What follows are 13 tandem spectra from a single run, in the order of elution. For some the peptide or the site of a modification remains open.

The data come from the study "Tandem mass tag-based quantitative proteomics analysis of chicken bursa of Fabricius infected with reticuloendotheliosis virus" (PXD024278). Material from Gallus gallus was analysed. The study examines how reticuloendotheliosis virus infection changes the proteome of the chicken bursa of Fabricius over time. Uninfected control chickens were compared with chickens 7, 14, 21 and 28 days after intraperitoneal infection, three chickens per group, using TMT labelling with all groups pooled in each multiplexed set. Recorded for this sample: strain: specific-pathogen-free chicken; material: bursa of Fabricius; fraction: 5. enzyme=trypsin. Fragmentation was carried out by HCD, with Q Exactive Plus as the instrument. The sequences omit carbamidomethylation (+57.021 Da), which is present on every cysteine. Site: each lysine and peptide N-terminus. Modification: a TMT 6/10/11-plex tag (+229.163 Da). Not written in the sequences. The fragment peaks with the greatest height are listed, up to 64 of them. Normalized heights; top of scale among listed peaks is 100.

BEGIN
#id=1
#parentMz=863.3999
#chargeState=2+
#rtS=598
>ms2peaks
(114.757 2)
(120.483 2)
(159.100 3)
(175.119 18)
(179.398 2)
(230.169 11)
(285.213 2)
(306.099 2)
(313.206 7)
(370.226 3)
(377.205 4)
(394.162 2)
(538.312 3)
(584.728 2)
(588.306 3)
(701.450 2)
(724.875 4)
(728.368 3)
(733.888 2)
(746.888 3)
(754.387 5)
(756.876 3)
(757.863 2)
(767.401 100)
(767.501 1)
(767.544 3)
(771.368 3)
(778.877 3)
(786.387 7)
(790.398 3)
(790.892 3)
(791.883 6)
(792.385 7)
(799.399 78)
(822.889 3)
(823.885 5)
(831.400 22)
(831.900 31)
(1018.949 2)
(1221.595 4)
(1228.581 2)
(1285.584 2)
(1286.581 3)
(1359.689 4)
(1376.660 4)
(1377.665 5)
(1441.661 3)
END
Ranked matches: no peptide assigned

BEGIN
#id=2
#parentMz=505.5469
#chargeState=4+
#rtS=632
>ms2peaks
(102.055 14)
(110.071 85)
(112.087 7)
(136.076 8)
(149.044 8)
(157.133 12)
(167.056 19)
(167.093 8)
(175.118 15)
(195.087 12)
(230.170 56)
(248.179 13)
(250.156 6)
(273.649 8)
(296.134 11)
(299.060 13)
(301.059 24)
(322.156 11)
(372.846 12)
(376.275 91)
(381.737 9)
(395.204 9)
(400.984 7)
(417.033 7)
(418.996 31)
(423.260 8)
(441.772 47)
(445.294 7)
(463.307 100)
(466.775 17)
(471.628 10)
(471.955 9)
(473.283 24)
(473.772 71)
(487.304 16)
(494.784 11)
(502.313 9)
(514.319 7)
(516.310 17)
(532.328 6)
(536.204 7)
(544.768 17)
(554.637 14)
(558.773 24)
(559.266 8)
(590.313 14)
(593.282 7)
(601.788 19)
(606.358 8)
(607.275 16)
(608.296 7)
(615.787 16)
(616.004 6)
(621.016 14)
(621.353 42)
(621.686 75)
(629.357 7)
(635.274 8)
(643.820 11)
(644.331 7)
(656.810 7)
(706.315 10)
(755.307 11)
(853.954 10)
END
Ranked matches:
* KEESVPERTEK	moderate
Fragment ions: immonium E = 102.055; immonium R-NH3 = 112.087; cleaved tag = 230.170; y1 = 376.275; y4²⁺ = 381.737; b3²⁺ = 423.260; b4²⁺ = 466.775; y2-H2O = 487.304; y6²⁺ = 494.784; b5²⁺ = 516.310; b7²⁺ = 629.357

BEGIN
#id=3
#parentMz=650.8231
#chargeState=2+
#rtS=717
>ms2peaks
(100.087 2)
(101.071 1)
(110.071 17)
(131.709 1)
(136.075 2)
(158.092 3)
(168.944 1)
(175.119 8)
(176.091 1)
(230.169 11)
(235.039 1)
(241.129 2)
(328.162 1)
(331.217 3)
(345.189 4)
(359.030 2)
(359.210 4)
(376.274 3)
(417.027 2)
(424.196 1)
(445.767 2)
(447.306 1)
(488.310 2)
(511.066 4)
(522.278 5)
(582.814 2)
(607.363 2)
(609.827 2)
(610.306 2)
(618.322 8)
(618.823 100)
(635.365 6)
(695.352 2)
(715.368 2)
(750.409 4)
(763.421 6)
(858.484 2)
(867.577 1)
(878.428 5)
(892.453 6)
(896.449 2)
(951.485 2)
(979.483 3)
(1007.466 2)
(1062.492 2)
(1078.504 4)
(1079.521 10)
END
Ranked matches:
* EYIQESM(+15.99)R	strong
Explained intensity: 64%
Fragment ions: immonium Q = 101.071; immonium Y = 136.075; y1-NH3 = 158.092; y1 = 175.119; cleaved tag = 230.169; a1 = 331.217; y3-CH4SO = 345.189; b1 = 359.210; b2 = 522.278; a3 = 607.363; precursor-CH4SO²⁺ = 618.823; b3 = 635.365; y6-CH4SO = 715.368; b4 = 763.421; b5 = 892.453; b6 = 979.483

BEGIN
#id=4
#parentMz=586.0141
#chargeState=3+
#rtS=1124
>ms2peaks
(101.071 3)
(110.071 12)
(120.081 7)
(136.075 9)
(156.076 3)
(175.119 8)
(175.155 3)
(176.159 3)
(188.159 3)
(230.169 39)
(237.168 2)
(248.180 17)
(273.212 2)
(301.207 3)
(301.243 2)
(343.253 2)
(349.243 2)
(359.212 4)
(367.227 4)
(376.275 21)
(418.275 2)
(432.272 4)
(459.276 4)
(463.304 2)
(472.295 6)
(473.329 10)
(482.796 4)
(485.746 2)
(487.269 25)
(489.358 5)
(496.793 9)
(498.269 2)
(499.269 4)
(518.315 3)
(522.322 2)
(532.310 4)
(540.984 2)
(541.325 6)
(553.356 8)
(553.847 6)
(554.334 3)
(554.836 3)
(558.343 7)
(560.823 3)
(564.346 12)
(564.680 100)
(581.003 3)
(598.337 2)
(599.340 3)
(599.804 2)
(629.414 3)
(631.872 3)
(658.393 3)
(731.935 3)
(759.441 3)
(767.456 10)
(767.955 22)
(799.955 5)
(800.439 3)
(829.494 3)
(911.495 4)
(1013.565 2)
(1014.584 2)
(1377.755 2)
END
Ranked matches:
* FKEEAGM(+15.99)LK	strong
Explained intensity: 42%
Fragment ions: immonium F = 120.081; cleaved tag = 230.169; a1 = 349.243; y1 = 376.275; b3²⁺ = 432.272; y2 = 489.358; b4²⁺ = 496.793; b5²⁺ = 532.310; b6²⁺ = 560.823; precursor-CH4SO³⁺ = 564.680; y4-CH4SO = 629.414; y6-CH4SO = 829.494

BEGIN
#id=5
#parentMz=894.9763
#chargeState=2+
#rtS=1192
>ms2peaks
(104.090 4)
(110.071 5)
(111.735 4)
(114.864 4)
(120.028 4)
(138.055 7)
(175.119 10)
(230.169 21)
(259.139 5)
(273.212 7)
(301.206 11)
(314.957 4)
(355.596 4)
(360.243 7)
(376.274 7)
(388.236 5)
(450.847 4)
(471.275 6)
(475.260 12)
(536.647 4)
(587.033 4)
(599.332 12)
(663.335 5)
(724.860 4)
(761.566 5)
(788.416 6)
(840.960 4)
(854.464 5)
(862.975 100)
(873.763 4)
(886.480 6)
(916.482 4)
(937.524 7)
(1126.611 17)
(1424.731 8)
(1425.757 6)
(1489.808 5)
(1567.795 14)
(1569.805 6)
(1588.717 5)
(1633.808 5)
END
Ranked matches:
* ASM(+15.99)QPLQIAEGAATR	strong
Explained intensity: 67%
Fragment ions: y1 = 175.119; cleaved tag = 230.169; y2-NH3 = 259.139; a1 = 273.212; b1 = 301.206; a2 = 360.243; b2 = 388.236; b3-CH4SO = 471.275; y5 = 475.260; b4-CH4SO = 599.332; b4 = 663.335; y8 = 788.416; precursor-CH4SO²⁺ = 862.975; precursor-NH3²⁺ = 886.480; y9 = 916.482; b7-CH4SO = 937.524; y11 = 1126.611; b12-H2O = 1424.731

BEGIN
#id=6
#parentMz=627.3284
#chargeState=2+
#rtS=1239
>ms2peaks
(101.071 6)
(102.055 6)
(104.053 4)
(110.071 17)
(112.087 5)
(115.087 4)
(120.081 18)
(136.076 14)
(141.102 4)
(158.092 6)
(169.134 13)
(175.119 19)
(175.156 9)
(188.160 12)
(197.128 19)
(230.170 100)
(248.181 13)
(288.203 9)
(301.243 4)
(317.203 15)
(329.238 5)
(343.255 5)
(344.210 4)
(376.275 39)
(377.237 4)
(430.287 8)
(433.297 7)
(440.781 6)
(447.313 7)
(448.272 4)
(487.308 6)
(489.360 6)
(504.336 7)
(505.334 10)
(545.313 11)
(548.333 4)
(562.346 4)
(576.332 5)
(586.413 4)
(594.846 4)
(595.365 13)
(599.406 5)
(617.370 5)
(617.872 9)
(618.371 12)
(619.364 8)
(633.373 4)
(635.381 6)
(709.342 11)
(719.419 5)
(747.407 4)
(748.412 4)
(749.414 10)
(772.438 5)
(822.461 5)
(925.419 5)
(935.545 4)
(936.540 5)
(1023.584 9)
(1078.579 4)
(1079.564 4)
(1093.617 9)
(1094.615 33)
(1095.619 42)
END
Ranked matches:
* VTDINFCR	weak
Fragment ions: immonium R-NH3 = 112.087; immonium F = 120.081; y1-NH3 = 158.092; y1 = 175.119; cleaved tag = 230.170; a1 = 301.243; b1 = 329.238; b2 = 430.287; b3 = 545.313; y5 = 709.342; b5 = 772.438; y7 = 925.419

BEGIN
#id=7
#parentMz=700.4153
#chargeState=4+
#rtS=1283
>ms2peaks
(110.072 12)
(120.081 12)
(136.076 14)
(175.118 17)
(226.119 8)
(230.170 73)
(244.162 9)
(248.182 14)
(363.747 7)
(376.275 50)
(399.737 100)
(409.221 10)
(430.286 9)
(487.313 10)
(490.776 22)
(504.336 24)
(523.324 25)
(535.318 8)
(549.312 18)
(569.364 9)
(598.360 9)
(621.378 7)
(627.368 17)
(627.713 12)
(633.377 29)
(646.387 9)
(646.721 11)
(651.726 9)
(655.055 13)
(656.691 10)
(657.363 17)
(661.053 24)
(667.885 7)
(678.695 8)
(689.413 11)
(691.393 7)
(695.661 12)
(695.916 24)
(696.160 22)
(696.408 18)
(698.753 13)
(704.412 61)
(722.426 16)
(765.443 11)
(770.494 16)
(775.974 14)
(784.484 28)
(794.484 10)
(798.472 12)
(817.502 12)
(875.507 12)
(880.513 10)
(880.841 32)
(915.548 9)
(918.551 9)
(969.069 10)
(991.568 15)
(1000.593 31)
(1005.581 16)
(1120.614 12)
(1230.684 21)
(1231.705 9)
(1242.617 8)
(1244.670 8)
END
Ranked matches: not identified

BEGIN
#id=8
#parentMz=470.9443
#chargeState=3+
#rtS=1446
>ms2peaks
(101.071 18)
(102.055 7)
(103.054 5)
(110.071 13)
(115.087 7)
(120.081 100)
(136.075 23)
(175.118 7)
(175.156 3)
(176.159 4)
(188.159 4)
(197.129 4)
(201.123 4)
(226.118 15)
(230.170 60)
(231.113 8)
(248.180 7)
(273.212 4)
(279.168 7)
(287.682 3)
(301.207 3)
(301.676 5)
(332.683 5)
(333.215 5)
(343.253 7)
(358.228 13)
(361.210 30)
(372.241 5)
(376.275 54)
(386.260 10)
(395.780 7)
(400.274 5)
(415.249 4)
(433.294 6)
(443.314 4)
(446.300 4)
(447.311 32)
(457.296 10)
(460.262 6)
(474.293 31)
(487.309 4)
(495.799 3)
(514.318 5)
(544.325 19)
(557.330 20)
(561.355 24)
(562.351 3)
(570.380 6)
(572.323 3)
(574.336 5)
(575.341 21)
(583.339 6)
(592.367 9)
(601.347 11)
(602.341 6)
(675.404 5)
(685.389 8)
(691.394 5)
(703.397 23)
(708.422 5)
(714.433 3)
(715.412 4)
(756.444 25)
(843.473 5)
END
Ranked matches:
* MLTQFNAK	very strong
Explained intensity: 60%
Fragment ions: immonium Q = 101.071; immonium F = 120.081; cleaved tag = 230.170; a1 = 333.215; b1 = 361.210; y1 = 376.275; a2 = 446.300; y2 = 447.311; y6-H2O²⁺ = 460.262; b2 = 474.293; y3-NH3 = 544.325; b3-H2O = 557.330; y3 = 561.355; b3 = 575.341; a4 = 675.404; b4-H2O = 685.389; y4-NH3 = 691.394; b4 = 703.397; y4 = 708.422

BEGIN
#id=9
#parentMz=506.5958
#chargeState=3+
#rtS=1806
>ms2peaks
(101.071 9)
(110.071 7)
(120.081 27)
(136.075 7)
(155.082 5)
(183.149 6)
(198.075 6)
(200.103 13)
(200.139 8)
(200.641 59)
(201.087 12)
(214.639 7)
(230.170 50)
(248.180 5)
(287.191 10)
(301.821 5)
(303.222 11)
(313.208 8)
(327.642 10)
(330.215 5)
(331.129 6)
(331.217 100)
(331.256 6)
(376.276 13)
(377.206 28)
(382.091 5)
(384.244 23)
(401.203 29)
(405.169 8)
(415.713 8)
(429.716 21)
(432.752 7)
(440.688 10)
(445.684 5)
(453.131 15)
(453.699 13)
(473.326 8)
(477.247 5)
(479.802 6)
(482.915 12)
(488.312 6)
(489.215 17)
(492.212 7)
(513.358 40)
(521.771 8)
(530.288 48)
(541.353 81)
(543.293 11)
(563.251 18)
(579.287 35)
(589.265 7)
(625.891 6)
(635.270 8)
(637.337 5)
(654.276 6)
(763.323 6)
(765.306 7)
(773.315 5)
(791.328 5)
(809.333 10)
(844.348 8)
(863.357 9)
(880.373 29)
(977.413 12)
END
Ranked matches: unidentified

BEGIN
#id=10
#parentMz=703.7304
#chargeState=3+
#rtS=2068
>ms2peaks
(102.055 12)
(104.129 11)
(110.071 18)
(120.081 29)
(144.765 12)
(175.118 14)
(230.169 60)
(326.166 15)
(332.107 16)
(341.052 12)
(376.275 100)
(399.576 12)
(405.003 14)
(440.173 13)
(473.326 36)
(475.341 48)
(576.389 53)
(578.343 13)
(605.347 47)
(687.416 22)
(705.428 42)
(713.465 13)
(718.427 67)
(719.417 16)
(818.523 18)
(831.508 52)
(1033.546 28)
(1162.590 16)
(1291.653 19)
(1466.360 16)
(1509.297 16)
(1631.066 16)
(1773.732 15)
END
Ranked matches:
* FLDIISDEEIETVK	very strong
Explained intensity: 67%
Fragment ions: immonium E = 102.055; immonium F = 120.081; cleaved tag = 230.169; int(SDE) = 332.107; y1 = 376.275; y2 = 475.341; y3 = 576.389; b3 = 605.347; y4-H2O = 687.416; y4 = 705.428; b4 = 718.427; y5 = 818.523; b5 = 831.508; b8 = 1162.590; b9 = 1291.653

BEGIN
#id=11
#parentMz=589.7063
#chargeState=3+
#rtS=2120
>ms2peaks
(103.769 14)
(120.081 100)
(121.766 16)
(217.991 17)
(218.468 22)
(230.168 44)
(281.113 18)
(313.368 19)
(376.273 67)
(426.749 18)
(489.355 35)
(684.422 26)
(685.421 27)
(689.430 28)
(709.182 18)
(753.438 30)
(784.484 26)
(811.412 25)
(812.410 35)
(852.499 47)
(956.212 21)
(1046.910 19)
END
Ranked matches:
* SLPPEVILEAIK	strong
Explained intensity: 37%
Fragment ions: cleaved tag = 230.168; y1 = 376.273; y2 = 489.355; y4 = 689.430; b5 = 753.438; b6 = 852.499

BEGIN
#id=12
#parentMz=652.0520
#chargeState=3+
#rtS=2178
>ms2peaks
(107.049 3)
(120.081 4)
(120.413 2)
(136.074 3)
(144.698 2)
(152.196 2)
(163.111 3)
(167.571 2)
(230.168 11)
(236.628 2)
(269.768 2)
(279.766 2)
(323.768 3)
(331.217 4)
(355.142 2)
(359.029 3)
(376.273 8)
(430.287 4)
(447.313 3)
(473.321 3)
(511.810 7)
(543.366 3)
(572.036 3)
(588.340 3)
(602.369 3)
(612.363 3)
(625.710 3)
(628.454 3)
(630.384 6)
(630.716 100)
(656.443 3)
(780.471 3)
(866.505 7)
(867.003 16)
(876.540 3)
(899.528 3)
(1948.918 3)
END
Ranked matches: not identified

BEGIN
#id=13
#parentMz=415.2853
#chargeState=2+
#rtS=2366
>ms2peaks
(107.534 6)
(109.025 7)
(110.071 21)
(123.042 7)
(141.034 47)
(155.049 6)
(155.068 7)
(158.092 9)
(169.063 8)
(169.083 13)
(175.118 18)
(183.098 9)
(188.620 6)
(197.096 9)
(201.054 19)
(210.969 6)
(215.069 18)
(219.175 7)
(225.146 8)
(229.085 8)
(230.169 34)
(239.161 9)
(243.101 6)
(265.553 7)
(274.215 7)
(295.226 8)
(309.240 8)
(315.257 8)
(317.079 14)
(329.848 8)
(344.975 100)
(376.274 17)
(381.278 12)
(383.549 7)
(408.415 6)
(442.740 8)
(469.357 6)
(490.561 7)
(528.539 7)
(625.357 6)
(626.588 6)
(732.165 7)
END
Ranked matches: no confident match